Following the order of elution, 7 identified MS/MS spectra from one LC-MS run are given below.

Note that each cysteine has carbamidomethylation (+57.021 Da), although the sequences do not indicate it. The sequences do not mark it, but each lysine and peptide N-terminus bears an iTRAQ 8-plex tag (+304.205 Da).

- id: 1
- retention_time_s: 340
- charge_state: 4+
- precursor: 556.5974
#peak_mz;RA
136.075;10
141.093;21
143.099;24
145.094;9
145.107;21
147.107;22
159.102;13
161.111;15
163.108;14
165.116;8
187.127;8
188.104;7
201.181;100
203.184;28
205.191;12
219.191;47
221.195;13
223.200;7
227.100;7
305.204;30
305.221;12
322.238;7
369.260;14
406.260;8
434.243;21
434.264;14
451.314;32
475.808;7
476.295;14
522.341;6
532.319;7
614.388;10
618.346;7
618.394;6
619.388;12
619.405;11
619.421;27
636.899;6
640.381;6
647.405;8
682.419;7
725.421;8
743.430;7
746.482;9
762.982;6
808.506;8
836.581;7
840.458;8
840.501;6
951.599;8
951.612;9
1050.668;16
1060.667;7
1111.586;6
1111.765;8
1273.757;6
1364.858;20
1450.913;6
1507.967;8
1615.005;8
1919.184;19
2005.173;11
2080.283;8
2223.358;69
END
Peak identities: 136.075 [imm. Y], 369.260 [b1 2+], 451.314 [y1], 614.388 [y2], 636.899 [y5 2+], 725.421 [y3-H2O], 743.430 [y3], 836.581 [b2], 951.612 [b3]
Assignment: KVDKPEYK
Estimated confidence: 90%
Next best: -
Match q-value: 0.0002

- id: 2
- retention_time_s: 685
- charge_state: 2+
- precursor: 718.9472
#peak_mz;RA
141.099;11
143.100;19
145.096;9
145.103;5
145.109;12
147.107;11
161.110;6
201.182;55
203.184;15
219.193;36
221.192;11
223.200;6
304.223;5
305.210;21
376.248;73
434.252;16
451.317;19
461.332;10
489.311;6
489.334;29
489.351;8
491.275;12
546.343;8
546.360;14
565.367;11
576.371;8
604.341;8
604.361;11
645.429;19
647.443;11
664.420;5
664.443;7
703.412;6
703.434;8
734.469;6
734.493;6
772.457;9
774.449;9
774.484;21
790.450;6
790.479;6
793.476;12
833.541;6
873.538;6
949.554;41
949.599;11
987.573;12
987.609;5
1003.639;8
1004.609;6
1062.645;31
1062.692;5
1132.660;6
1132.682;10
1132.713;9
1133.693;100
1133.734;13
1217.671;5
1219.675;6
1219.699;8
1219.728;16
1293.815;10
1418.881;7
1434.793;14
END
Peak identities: 305.210 [whole tag], 434.252 [b1], 451.317 [y1], 491.275 [b2], 576.371 [a3], 604.361 [b3], 647.443 [y3], 703.434 [b4], 734.469 [y4], 772.457 [b5-H2O], 790.450 [b5], 833.541 [y5], 1003.639 [y7]
Assignment: EGIVSPVK
Estimated confidence: 90%
Next best: -
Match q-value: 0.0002
Probably co-isolated: AIGVEVNK [z=2] - 489.334 [b2], 873.538 [b6], 949.554 [y6], 987.573 [b7], 1062.645 [y7]

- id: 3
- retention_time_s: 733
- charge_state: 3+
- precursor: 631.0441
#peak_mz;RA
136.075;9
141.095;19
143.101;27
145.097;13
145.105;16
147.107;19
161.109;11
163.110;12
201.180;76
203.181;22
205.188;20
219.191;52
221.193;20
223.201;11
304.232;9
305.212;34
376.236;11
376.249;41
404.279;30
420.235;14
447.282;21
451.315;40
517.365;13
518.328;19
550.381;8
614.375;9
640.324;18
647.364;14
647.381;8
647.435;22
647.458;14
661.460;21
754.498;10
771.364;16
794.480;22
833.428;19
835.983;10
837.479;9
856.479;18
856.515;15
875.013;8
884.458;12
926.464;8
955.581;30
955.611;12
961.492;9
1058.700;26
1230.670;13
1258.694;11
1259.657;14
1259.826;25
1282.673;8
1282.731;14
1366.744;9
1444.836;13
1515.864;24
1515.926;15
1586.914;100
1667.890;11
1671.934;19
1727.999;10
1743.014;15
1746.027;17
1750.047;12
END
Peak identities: 305.212 [whole tag], 376.249 [b1], 447.282 [b2], 451.315 [y1], 518.328 [b3], 614.375 [y8-NH3 2+], 647.364 [b4], 661.460 [y3], 833.428 [b6], 961.492 [b7], 1058.700 [y6], 1230.670 [b9], 1444.836 [y10], 1515.864 [y11]
Assignment: AAAEADQIRPLK
Estimated confidence: 99%
Next best: -
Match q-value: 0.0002

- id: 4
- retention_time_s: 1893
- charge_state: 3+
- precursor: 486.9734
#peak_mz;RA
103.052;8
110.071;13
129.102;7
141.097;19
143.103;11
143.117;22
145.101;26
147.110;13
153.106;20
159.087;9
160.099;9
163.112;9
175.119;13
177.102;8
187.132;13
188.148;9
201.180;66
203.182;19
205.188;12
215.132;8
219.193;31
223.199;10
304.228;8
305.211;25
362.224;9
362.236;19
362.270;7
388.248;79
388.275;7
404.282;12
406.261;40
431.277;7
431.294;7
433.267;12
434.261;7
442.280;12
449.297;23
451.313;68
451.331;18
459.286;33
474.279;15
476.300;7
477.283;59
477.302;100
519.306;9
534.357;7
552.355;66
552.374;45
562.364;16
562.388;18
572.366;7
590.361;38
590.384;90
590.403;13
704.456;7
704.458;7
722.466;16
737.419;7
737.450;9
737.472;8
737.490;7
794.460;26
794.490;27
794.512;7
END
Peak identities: 305.211 [whole tag], 406.261 [b1], 449.297 [a2], 451.313 [y1], 459.286 [b2-H2O], 477.302 [b2], 534.357 [y2-H2O], 552.374 [y2], 562.388 [a3], 572.366 [b3-H2O], 590.384 [b3], 704.458 [y4-H2O], 722.466 [y4], 737.450 [b4], 794.460 [b5]
Assignment: TALFGLTK
Estimated confidence: 99%
Next best: -
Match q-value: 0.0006

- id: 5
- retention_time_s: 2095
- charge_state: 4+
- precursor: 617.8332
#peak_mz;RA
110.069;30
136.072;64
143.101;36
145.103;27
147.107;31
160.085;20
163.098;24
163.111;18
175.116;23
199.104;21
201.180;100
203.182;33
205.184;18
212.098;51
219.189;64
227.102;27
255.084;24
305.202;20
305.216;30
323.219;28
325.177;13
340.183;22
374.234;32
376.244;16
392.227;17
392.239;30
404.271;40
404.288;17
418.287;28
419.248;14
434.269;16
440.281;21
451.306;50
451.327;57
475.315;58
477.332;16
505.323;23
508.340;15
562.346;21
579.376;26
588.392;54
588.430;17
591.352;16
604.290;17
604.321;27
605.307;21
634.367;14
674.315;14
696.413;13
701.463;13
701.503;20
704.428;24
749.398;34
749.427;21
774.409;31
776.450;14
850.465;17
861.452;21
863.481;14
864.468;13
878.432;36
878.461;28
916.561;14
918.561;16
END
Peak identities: 392.239 [b1], 451.327 [y1], 477.332 [a2], 505.323 [b2], 562.346 [y2-NH3], 579.376 [y2], 634.367 [b3], 749.398 [b4], 878.432 [b5], 918.561 [y5]
Assignment: SIEDEFNSPNLPELQK
Estimated confidence: 99%
Next best: -
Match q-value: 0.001
Protein's organism: Arachis hypogaea

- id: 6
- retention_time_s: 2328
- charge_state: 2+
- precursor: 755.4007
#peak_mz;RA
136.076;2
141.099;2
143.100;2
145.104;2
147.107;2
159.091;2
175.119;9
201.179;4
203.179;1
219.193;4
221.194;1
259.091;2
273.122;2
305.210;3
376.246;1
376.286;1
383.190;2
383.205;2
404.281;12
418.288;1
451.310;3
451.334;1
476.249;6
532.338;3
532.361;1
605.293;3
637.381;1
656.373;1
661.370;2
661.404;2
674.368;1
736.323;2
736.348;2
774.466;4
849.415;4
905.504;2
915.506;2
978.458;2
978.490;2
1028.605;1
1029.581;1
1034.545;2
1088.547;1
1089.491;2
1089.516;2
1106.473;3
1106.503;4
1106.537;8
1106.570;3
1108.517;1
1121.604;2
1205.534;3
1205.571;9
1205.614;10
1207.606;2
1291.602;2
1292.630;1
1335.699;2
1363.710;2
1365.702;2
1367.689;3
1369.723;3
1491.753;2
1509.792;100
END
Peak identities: 175.119 [y1], 273.122 [y2-NH3], 305.210 [whole tag], 376.286 [a1], 404.281 [b1], 476.249 [y4], 532.338 [b2], 605.293 [y5], 661.370 [b3], 736.323 [y6], 774.466 [b4], 849.415 [y7], 905.504 [b5], 978.458 [y8], 1034.545 [b6], 1089.491 [y9-NH3], 1106.503 [y9], 1335.699 [b9], 1509.792 [prec]
Assignment: VQEIMESVDR
Estimated confidence: 99%
Next best: -
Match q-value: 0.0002

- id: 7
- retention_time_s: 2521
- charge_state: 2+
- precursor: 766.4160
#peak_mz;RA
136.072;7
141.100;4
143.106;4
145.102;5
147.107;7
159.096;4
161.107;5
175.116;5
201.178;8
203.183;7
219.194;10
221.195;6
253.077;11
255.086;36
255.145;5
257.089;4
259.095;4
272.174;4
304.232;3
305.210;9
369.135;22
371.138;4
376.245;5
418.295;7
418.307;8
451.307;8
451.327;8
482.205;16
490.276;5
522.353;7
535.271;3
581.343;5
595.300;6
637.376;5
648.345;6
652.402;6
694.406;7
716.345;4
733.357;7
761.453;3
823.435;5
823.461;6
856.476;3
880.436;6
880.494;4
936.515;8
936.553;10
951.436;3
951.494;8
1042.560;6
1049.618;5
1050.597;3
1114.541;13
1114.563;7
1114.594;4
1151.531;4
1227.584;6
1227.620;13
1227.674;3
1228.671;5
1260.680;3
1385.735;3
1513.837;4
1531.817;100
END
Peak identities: 175.116 [y1], 255.145 [y2-NH3], 272.174 [y2], 418.295 [b1], 490.276 [y4], 652.402 [b3], 716.345 [y7-NH3], 733.357 [y7], 856.476 [b5], 880.436 [y8], 1042.560 [b7], 1114.541 [y10], 1260.680 [b9]
Assignment: LYAFGGEFAPR
Estimated confidence: 90%
Next best: -
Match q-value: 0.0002
Protein's organism: Arachis hypogaea

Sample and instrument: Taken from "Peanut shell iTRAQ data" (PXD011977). Origin (species): Arachis hypogaea. Recorded for this sample: run type: fraction series; material: shell; extract: high-pH reversed-phase peptide fraction; itraq channels: mixed treatment conditions. enzyme=trypsin. Instrument used: TripleTOF 5600.